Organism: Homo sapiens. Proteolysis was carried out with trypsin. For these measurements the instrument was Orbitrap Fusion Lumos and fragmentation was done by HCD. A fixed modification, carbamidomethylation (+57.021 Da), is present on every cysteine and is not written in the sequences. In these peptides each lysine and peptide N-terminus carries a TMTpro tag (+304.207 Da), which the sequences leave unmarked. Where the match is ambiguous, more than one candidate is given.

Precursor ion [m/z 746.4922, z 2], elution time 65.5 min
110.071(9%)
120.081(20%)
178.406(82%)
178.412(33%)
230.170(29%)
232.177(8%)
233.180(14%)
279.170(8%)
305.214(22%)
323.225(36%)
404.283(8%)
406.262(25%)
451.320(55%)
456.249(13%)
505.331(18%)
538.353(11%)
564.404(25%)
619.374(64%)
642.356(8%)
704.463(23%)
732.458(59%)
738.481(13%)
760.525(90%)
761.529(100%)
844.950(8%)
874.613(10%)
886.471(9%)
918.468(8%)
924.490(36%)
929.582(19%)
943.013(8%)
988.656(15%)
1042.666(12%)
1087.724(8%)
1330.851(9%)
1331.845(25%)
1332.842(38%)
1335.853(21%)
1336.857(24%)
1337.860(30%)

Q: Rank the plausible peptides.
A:
#1 TVNIPVLK | 99%

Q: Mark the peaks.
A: intact tag (305.214) | b1 (406.262) | y1 (451.320) | b2 (505.331) | y2 (564.404) | b3 (619.374) | a4 (704.463) | b4 (732.458) | y4 (760.525)

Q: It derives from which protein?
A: tRNA (guanine(37)-N(1))-methyltransferase (TRMT5, Q32P41), residues 93 to 100.